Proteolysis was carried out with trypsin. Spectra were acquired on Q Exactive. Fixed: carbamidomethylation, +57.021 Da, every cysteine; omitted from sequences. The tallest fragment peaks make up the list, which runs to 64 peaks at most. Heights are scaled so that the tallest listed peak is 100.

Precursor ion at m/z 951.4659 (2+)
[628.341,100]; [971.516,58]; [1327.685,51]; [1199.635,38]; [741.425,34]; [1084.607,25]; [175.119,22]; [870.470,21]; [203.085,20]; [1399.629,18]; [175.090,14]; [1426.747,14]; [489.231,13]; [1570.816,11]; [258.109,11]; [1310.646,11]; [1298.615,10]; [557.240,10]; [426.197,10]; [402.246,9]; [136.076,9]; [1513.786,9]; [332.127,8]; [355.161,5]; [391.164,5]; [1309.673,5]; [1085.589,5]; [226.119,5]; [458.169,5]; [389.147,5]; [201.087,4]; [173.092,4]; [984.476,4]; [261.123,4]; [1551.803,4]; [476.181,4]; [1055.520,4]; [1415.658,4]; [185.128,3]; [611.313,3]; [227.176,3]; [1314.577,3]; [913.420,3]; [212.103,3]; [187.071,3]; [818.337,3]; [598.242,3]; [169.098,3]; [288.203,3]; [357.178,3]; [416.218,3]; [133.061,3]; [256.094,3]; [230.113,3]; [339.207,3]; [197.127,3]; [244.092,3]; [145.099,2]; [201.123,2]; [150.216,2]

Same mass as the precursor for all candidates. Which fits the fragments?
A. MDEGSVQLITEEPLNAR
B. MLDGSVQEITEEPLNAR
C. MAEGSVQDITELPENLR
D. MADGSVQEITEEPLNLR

The peptide is MAEGSVQDITELPENLR (C). Matched b and y fragment ions: 1 for A, 1 for B, 18 for C and 9 for D.

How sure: high, 99%
Marked peaks: 173.09 [AE-CO internal], 175.09 [a2], 175.12 [y1], 187.07 [EG internal], 201.09 [AE internal], 203.09 [b2], 244.09 [QD internal], 258.11 [AEG internal], 288.20 [y2], 332.13 [b3], 357.18 [QDI internal], 389.15 [b4], 402.25 [y3], 458.17 [b5-H2O], 476.18 [b5], 557.24 [b6-H2O], 611.31 [y5-NH3], 628.34 [y5], 741.43 [y6], 818.34 [b8], 870.47 [y7], 971.52 [y8], 1084.61 [y9], 1199.64 [y10], 1309.67 [y11-H2O], 1327.69 [y11], 1426.75 [y12], 1513.79 [y13], 1570.82 [y14]